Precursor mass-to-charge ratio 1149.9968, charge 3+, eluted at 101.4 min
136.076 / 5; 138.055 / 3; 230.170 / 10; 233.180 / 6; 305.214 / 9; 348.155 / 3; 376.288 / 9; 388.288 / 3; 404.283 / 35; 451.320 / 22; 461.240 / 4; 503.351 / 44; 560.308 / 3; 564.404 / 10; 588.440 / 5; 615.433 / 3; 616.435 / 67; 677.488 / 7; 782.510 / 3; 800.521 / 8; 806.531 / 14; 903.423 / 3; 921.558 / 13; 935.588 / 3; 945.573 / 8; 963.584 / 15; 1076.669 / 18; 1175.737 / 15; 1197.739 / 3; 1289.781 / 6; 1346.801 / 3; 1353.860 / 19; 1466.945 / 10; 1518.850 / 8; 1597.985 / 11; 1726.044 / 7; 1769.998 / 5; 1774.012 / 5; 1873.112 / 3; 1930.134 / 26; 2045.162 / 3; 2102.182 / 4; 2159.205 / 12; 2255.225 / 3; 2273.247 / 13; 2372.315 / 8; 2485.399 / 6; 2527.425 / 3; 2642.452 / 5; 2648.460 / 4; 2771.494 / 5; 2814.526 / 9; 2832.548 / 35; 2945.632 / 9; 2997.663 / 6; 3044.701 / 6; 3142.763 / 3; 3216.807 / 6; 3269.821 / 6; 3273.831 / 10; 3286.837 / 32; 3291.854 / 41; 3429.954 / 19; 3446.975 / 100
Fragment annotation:
ion	m/z
y(1)+ +K(tmtpro)	451.320
y(2)+ +L	564.404
y(3)+ +L	677.488
y(4)+ +E	806.531
y(5)+ +D	921.558
y(6)+ +K(tmtpro)	1353.860
y(7)+ +I	1466.945
y(8)+ +M	1597.985
y(9)+ +Q	1726.044
y(10)+ +F	1873.112
y(11)+ +G	1930.134
y(12)+ +D	2045.162
y(13)+ +G	2102.182
y(14)+ +G	2159.205
y(15)+ +N	2273.247
y(16)+ +V	2372.315
y(17)+ +L	2485.399
y(18)+ +Y	2648.460
y(20)+ +PS	2832.548
y(21)+ +L	2945.632
y(22)+ +V	3044.701
b(1)+ +(tmtpro)-V	404.283
b(2)+ +V	503.351
b(3)+ +L	616.435
b(5)+ +PS	800.521
b(6)+ +Y	963.584
b(7)+ +L	1076.669
b(8)+ +V	1175.737
b(9)+ +N	1289.781
b(10)+ +G	1346.801
b(12)+ +GD	1518.850
b(18)+	2527.425
b(19)+ +D	2642.452
b(20)+ +E	2771.494
b(22)+ +LL	2997.663
y(15)-H2O+	2255.225
y(20)-H2O+	2814.526
b(5)-H2O+	782.510
b(6)-H2O+	945.573
a(1)+	376.288
a(3)+	588.440
a(6)+	935.588
int(PSY)	348.155
int(LPSY)	461.240
int(PSYLV)	560.308
immonium Y	136.076
whole tag	305.214
Assignment: (tmtpro)-VVLPSYLVNGGDGFQMIK(tmtpro)DELLK(tmtpro) (prob. 99%)
Matched intensity: 68%
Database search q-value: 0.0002
Species: Rattus norvegicus
Neutral mass: 3446.969 Da

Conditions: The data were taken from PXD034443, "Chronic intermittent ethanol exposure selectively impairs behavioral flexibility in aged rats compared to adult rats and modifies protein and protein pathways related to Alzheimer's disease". The sample was taken from Rattus norvegicus. Sample conditions: material: hippocampus; time: young adult (8 weeks old at start); tmt mix: ethanol gavage and water gavage rats; fraction: 16. The digest was prepared with trypsin. The mass spectrometer was Q Exactive HF.